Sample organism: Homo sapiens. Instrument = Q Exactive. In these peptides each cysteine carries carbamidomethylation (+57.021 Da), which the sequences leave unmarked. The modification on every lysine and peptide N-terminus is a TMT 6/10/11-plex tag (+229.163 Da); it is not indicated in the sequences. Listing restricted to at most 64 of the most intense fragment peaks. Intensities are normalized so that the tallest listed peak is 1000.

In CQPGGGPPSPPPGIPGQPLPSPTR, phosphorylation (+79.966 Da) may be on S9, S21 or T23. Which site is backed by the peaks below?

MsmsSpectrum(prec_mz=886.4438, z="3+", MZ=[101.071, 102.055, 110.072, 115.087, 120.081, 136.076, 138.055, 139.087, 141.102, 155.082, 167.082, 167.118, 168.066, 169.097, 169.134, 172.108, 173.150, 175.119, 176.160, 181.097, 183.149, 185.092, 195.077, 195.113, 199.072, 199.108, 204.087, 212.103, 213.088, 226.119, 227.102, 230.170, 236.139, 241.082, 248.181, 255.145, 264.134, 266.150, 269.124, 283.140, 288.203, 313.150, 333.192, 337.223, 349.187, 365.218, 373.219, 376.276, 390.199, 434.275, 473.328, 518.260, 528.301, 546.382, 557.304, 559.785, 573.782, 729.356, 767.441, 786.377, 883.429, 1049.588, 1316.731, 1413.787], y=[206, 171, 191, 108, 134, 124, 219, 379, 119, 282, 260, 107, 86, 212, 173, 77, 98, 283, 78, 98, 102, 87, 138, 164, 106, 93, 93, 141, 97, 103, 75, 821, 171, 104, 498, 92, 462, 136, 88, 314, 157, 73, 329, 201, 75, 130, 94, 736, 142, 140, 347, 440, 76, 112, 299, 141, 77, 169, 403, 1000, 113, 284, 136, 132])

Modification site S9, peptide CQPGGGPPS(ph)PPPGIPGQPLPSPTR. S9, not S21, is consistent with y5 at 557.304, y7 at 767.441 and y13 at 1316.731. Looking at y5 at 557.304, y7 at 767.441 and y13 at 1316.731, the match is with S9, not with T23.

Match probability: 99%
Annotated peaks: {"101.071": "Q immonium", "175.119": "y1", "212.103": "int(PGG)", "230.170": "cleaved tag", "269.124": "int(PGGG)", "283.140": "int(QPG)", "349.187": "int(PPPG)", "365.218": "int(PPGI)", "373.219": "y3", "390.199": "b1", "518.260": "b2", "557.304": "y5", "729.356": "b5", "767.441": "y7", "786.377": "b6", "883.429": "b7", "1316.731": "y13", "1413.787": "y14"}